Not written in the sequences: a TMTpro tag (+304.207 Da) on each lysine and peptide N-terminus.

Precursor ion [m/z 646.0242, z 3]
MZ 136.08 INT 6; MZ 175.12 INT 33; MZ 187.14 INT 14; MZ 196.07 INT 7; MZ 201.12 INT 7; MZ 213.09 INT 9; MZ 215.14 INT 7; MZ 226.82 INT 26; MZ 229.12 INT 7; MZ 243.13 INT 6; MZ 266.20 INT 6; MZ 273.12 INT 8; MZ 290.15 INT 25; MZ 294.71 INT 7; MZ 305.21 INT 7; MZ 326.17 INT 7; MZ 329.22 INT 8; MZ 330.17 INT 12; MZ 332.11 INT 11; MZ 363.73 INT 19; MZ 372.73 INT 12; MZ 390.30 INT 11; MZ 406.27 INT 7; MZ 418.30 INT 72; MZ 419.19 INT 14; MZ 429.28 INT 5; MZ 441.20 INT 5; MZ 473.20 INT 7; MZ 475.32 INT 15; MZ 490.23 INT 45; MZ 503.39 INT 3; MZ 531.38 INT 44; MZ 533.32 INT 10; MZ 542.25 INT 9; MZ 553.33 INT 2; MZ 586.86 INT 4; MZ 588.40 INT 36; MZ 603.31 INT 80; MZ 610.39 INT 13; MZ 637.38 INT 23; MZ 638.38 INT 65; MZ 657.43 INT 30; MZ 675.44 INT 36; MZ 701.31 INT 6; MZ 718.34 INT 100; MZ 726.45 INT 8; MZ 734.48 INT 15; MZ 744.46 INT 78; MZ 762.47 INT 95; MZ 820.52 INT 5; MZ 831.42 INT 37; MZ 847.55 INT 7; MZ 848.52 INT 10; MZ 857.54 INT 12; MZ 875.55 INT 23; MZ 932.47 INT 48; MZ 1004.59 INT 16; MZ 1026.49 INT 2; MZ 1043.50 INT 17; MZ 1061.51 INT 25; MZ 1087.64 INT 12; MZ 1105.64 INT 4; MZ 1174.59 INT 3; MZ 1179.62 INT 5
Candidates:
- LLGSSLETIDLAEDR	0.99
Matched intensity: 77%; Cleavages seen: 14 of 14; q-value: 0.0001; Order taken from the database: none
Annotated peaks: y1 = 175.12 | int TI-CO = 187.14 | int SL = 201.12 | int TI = 215.14 | int ID = 229.12 | int LE = 243.13 | y2-NH3 = 273.12 | y2 = 290.15 | cleaved tag = 305.21 | int SLE = 330.17 | a1 = 390.30 | b1 = 418.30 | y3 = 419.19 | y4-NH3 = 473.20 | y4 = 490.23 | a2 = 503.39 | b2 = 531.38 | b3 = 588.40 | y5 = 603.31 | b4-H2O = 657.43 | b4 = 675.44 | y6-NH3 = 701.31 | y6 = 718.34 | a5 = 734.48 | b5-H2O = 744.46 | b5 = 762.47 | y7 = 831.42 | a6 = 847.55 | b6-H2O = 857.54 | b6 = 875.55 | y8 = 932.47 | b7 = 1004.59 | y9-H2O = 1043.50 | y9 = 1061.51 | b8-H2O = 1087.64 | b8 = 1105.64 | y10 = 1174.59

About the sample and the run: Organism: Bdellovibrio bacteriovorus HD100. Experimental condition: strain: HD100 and K-12 MG1655; material: cell pellet; genotype: wild type; medium: Ca/HEPES buffer. Protease used: trypsin. Measurements were performed with Orbitrap Fusion Lumos as the instrument.